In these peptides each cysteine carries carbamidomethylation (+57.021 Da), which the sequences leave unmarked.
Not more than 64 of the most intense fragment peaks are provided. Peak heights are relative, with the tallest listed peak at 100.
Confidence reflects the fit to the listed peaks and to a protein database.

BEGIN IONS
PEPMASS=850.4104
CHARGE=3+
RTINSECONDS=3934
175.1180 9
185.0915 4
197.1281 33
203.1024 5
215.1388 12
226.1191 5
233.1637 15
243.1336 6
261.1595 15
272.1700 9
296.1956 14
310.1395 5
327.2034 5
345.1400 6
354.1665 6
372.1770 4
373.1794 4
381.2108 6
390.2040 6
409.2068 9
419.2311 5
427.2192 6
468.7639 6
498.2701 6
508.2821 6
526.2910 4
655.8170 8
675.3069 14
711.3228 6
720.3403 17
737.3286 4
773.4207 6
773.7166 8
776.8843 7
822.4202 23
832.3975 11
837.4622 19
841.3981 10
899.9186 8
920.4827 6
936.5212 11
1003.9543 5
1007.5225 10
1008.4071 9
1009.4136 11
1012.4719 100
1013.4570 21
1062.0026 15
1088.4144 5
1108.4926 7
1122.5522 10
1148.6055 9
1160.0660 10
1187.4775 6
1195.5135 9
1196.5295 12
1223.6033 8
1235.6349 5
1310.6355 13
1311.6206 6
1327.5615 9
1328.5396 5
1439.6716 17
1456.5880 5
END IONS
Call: ETPVVPQMSESESPDVPNKPEPR, 99%
Mods: none; Calculated monoisotopic mass: 2548.2115 Da; Precursor error: -0.8 ppm; Bonds covered: 11 of 22; Measured neutral mass: 2548.209 Da
Annotated peaks: 175.1180 -> y1 | 203.1024 -> a2 | 272.1700 -> y2 | 296.1956 -> internal PVV | 310.1395 -> b3-H2O | 409.2068 -> b4-H2O | 419.2311 -> y7++ | 427.2192 -> b4 | 468.7639 -> y8++ | 498.2701 -> y4 | 508.2821 -> b5-H2O | 526.2910 -> b5 | 773.7166 -> y21+++ | 837.4622 -> y7 | 899.9186 -> y16++ | 936.5212 -> y8 | 1003.9543 -> y18-NH3++ | 1012.4719 -> y18++ | 1062.0026 -> y19++ | 1148.6055 -> y10 | 1160.0660 -> y21++ | 1235.6349 -> y11

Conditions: The sample derives from Cricetulus griseus. Experimental condition: strain: CHO-K1 (monoclonal antibody producing); material: cells; medium: SFM-II; treatment: 37 °C (no shift). Proteins were subjected to digestion with trypsin. Fragmentation by HCD; spectra measured on Orbitrap Eclipse.